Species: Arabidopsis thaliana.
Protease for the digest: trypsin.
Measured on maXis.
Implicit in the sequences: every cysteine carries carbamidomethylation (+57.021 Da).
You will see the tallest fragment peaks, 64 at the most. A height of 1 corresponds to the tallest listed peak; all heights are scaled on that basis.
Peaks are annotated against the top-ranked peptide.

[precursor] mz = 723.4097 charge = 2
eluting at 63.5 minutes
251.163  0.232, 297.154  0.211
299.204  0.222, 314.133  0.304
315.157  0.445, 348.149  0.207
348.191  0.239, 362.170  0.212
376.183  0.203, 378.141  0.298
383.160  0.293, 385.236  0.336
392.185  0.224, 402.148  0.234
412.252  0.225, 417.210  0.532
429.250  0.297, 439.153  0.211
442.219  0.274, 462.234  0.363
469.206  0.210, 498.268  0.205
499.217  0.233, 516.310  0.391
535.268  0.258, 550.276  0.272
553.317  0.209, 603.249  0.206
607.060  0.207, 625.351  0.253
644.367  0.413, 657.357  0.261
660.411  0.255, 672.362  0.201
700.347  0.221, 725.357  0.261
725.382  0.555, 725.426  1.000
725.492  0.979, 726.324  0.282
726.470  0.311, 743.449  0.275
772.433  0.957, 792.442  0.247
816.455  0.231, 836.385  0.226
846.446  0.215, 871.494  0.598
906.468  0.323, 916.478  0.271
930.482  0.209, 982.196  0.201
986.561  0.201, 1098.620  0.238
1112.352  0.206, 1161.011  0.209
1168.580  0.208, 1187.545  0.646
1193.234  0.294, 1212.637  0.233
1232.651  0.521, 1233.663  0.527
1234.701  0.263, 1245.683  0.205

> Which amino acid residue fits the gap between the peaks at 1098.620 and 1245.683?
The spacing comes out at 147.063. That corresponds to phenylalanine (F), residue mass 147.068.

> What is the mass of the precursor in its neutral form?
The calculation (m/z − 1.00728) × 2 returns 1444.805 Da.

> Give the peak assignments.
348.191 b3 | 462.234 b4 | 644.367 y6 | 657.357 b6-NH3 | 772.433 y7 | 871.494 y8 | 1098.620 y10 | 1245.683 y11

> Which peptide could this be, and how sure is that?
SLFNLVQGEIGLR
Est. probability: 99%

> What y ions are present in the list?
y6, y7, y8, y10 and y11.

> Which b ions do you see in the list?
b3 and b4.

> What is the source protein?
Multiple C2 domain and transmembrane region protein 16 (MCTP16, Q9FJG3), residues 119 to 131 (other genes whose proteins hold it: 4).